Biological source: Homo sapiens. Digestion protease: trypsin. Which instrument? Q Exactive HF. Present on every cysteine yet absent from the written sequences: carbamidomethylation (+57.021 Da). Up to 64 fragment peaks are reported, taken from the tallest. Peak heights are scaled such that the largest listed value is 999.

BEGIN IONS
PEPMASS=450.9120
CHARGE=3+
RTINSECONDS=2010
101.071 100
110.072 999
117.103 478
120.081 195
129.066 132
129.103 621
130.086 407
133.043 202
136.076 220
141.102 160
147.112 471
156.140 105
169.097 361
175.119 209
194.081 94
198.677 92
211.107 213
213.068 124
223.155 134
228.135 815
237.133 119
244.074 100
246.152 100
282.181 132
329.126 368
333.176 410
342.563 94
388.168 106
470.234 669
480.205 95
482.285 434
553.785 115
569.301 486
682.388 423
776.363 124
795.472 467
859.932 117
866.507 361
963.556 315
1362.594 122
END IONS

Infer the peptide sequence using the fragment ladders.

The uncharged mass of the precursor at m/z 450.9120 (3+) is 1349.714 Da.

The y ladder begins at 19.018 (water plus a proton) and is read from the C-terminus:
y1 147.112: +128.094 = K
y 333.176: +186.064 = a gap that may be W, or A + D, or E + G (this step gives no order)
y 470.234: +137.058 = H
y 569.301: +99.067 = V
y 682.388: +113.087 = L/I
y 795.472: +113.084 = L/I
y 866.507: +71.035 = A
y 963.556: +97.049 = P
From the last y ion up to MH+: 387.17 = an open gap

b series, read from the N-terminus, beginning at a proton (1.007):
b2 228.135: +227.128 = a gap that may be A + R, or L/I + N, or Q + V (this step gives no order)
b3 388.168: +160.033 = C(+57.02)

Together the steps give <227.128>CPALLVH<186.064>K, with each open stretch written as its mass. Each L may be isoleucine.

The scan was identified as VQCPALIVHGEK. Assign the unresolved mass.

227.128 = VQ (calculated 227.127)
186.064 = GE (calculated 186.064)
Peptide mass: 1349.713 Da (calculated).

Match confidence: high
Peak annotations: y1 147.112; y3 333.176; y4 470.234; y5 569.301; y6 682.388; y7 795.472; y8 866.507; y9 963.556; y9^2 482.285; b2 228.135; b3 388.168; y1-H2O 129.103; y1-NH3 130.086; y10-NH3^2 553.785; b2-NH3 211.107; internal-PA-CO 141.102; internal-PA 169.097; internal-VH 237.133; internal-PAL 282.181; internal-CPA 329.126; imm. Q 101.071; imm. H 110.072; imm. C(cam) 133.043